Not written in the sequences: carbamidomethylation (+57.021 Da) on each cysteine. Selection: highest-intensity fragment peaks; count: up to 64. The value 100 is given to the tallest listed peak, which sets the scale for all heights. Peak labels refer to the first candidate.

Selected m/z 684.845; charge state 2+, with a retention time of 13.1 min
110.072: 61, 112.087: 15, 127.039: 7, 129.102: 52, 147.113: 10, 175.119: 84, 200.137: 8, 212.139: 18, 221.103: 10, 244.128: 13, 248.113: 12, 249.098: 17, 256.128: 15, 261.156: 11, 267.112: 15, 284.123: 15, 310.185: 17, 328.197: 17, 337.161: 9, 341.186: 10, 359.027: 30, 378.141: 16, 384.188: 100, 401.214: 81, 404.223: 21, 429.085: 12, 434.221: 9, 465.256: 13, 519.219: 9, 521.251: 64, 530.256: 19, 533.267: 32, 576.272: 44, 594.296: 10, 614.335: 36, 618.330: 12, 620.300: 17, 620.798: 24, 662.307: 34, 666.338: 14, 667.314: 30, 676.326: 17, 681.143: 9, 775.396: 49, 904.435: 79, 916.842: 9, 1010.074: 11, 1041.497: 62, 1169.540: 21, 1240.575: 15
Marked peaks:
110.072: imm. H
112.087: imm. R-NH3
175.119: y1
200.137: b2
310.185: b3-H2O
328.197: b3
337.161: internal AQH
404.223: y3
465.256: b4
521.251: y8++
533.267: y4
576.272: y9-H2O++
594.296: b5
620.798: y10++
662.307: y5
676.326: p-NH3++
775.396: y6
904.435: y7
1041.497: y8
1169.540: y9
1240.575: y10
Likeliest peptide: KAQHELEEQTR
Probability: 0.99
Lower-ranked matches: none found
PTMs: none; Calculated mass: 1367.6793 Da; Intensity explained: 53%; Backbone bonds with an ion: 9 of 10; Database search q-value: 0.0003; From protein: Moesin (MSN, A0A8C0NFX2); Position in protein: 376-386; Organism: Canis lupus

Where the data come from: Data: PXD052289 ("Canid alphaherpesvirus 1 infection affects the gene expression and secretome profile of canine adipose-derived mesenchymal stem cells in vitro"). Sample source (organism): Canis lupus familiaris. Recorded for this sample: material: secretome (conditioned medium) of adipose-derived mesenchymal stem cells; medium: DMEM low glucose. Proteolytic enzyme: trypsin. Instrument: Q Exactive Plus.